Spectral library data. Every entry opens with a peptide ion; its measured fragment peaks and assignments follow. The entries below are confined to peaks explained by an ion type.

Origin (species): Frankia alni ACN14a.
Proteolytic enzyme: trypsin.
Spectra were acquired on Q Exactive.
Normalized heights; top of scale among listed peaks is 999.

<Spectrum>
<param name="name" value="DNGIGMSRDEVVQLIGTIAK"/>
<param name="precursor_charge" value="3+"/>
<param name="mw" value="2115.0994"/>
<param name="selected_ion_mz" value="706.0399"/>
<mz>147.113 171.149 199.144 218.150 228.134 230.077 269.088 287.099 343.199 489.304 602.388 715.472 826.509 843.536 850.463 858.971 942.601 944.023 1075.447 1174.517 1273.581</mz>
<intensity>188 796 366 339 235 725 214 999 166 541 481 514 231 488 167 979 211 235 287 288 155</intensity>
<label>"y1+" "internal VV-CO" "internal VV" "y2+" "internal VQ" "b2+" "b3-H2O+" "b3+" "internal GTIA" "y5+" "y6+" "y7+" "y8-NH3+" "y8+" "y16-NH3++" "y16++" "y9+" "y18++" "b10+" "b11+" "b12+"</label>
</Spectrum>
Confidence in the match: 99%

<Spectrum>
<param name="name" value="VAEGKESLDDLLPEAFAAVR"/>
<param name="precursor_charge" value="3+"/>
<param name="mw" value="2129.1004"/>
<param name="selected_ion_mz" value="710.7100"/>
<mz>171.113 175.119 199.108 201.123 227.103 298.140 345.224 416.262 430.735 522.746 563.332 587.280 614.317 634.368 701.347 763.410 814.437 843.437 860.463 929.459 973.548 1026.472 1044.485 1139.560 1157.570 1270.659</mz>
<intensity>83 67 86 21 106 71 24 53 262 67 85 21 33 245 20 144 28 21 999 35 42 31 235 26 119 36</intensity>
<label>"b2+" "y1+" "internal PE-CO" "internal SL" "internal PE" "internal PEA" "y3+" "y4+" "y8++" "b10++" "y5+" "internal PEAFAA" "b6+" "y6+" "b7+" "y7+" "b8+" "y8-NH3+" "y8+" "b9+" "y9+" "b10-H2O+" "b10+" "b11-H2O+" "b11+" "b12+"</label>
</Spectrum>
Confidence in the match: 99%